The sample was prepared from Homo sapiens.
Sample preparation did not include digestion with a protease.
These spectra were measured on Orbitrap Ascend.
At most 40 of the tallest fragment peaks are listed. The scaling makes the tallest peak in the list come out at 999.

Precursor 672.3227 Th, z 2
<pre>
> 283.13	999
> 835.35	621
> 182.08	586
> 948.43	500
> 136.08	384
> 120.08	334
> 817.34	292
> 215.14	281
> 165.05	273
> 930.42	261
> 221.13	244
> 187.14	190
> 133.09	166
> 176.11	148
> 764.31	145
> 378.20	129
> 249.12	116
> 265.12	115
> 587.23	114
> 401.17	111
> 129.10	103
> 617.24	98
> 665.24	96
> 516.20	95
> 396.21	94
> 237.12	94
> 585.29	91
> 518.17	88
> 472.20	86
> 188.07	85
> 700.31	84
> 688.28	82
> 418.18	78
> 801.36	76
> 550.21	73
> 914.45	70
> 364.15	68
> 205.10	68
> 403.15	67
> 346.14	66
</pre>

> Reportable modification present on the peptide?
None to report.

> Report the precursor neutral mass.
From (m/z − 1.00728) × 2 we get 1342.631 Da.

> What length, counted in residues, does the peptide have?
Its length is 12 residues.

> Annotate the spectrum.
182.08 y1 +Y, 283.13 y2 +T, 396.21 y3 +L, 249.12 b2 +FT, 364.15 b3 +D, 550.21 b5 +AD, 665.24 b6 +D, 764.31 b7 +V, 835.35 b8 +A, 948.43 b9 +I, 265.12 y2-H2O, 378.20 y3-H2O, 346.14 b3-H2O, 817.34 b8-H2O, 930.42 b9-H2O, 221.13 a2, 187.14 LT-CO internal, 215.14 LT internal, 401.17 ADDV internal, 403.15 TDAD internal, 120.08 Imm-F, 136.08 Imm-Y

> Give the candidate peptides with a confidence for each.
FTDADDVAILTY - confident

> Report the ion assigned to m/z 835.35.
m/z 835.35 is assigned as b8, that is, the first 8 residues (FTDADDVA), charge 1+.

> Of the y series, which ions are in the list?
y1, y2 and y3.

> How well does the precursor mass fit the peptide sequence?
With a calculated m/z of 672.3219, the error comes to +1.2 ppm.

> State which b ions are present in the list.
b2, b3, b5, b6, b7, b8 and b9.